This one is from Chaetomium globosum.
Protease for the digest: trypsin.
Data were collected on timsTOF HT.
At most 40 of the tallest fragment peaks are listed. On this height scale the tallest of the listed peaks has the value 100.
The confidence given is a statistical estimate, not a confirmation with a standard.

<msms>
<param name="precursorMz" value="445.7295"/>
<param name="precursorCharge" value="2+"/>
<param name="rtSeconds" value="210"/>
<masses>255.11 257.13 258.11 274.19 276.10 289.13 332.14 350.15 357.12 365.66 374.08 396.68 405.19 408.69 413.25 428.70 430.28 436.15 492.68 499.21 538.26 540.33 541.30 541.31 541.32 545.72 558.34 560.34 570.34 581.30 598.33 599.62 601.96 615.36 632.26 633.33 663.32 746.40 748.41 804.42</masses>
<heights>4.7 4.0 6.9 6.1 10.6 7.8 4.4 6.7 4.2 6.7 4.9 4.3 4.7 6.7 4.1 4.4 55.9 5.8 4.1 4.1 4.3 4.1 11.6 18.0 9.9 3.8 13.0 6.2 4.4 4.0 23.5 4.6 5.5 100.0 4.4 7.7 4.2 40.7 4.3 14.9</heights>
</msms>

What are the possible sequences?
SGMGQGVVR (prob. 0.99)

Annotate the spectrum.
y_2 274.19, y_4 430.28, y_5 558.34, y_6 615.36, y_7 746.40, b_3 276.10, y_4-NH3 413.25, y_5-NH3 541.31, y_6-NH3 598.33

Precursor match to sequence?
By calculation the m/z is 445.7293, which means an error of +0.5 ppm.

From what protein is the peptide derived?
Cell wall protein PhiA (CHGG_03705, Q2H3E1), residues 105 to 113.

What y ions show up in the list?
y2, y4, y5, y6 and y7.

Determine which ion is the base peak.
At m/z 615.36 the ion is y_6, which denotes the last 6 residues (GQGVVR), charge 1+.